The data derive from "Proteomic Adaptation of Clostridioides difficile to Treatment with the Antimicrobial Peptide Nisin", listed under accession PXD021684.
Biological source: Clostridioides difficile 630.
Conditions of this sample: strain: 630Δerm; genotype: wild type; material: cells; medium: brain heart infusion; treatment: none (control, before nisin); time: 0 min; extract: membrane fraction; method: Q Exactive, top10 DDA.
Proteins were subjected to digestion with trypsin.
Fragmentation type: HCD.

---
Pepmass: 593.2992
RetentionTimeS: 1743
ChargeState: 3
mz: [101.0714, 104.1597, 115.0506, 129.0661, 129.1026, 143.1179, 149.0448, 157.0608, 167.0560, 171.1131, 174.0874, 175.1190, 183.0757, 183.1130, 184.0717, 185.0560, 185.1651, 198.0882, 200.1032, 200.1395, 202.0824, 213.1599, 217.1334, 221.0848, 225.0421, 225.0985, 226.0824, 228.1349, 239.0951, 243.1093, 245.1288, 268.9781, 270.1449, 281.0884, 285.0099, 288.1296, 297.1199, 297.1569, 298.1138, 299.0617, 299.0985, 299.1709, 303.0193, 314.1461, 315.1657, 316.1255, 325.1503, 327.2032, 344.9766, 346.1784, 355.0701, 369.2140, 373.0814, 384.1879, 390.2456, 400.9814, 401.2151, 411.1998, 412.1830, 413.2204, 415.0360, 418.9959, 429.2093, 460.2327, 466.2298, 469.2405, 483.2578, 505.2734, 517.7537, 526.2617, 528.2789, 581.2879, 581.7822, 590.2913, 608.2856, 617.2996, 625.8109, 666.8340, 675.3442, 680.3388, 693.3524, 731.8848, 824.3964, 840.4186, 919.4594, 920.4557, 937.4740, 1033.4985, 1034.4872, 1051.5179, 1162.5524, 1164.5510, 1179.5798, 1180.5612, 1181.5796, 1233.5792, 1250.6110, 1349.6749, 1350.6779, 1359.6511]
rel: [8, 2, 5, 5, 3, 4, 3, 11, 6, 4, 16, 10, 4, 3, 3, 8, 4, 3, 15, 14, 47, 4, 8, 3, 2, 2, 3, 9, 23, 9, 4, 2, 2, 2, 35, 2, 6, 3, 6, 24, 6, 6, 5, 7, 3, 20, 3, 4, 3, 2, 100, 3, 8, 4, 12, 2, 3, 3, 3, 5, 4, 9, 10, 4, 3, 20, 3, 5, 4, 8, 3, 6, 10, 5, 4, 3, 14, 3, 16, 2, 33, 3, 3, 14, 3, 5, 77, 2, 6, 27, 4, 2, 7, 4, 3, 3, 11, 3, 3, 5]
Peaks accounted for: {"imm. Q": 101.07, "int. VA-CO": 143.12, "int. VA": 171.11, "a2+": 174.09, "y1+": 175.12, "b2-H2O+": 184.07, "b2-NH3+": 185.06, "int. IV-CO": 185.17, "int. AQ": 200.10, "int. NI-CO": 200.14, "b2+": 202.08, "int. IV": 213.16, "int. PF-CO": 217.13, "int. NI": 228.13, "int. QN": 243.11, "int. PF": 245.13, "a3+": 288.13, "int. SNI-H2O": 297.16, "b3-H2O+": 298.11, "b3-NH3+": 299.10, "int. VAQ": 299.17, "int. AQN": 314.15, "int. SNI": 315.17, "b3+": 316.13, "int. NIV": 327.20, "int. PFT": 346.18, "y3+": 390.25, "a4+": 401.22, "b4-H2O+": 411.20, "b4-NH3+": 412.18, "b4+": 429.21, "y8-H2O++": 460.23, "y8++": 469.24, "y4+": 505.27, "y9-NH3++": 517.75, "y9++": 526.26, "b5+": 528.28, "y10-H2O++": 581.29, "y10-NH3++": 581.78, "y10++": 590.29, "y11-NH3++": 617.30, "y11++": 625.81, "y12-NH3++": 666.83, "y12++": 675.34, "y6+": 693.35, "y13++": 731.88, "b8-NH3+": 824.40, "y7+": 840.42, "y8-H2O+": 919.46, "b9-H2O+": 920.46, "y8+": 937.47, "y9-H2O+": 1033.50, "y9-NH3+": 1034.49, "y9+": 1051.52, "y10-NH3+": 1162.55, "y10+": 1179.58, "y11-NH3+": 1233.58, "y11+": 1250.61, "y12+": 1349.67, "y12+ M+1": 1350.68}
ID: NSNIVAQNPFTSDSKR
How sure: high, 99%
Modifications: none; Elemental formula: C74H120N24O27; Monoisotopic mass: 1776.8755 Da; Explained intensity: 64%; Organism: Clostridioides difficile; Observed mass: 1776.876 Da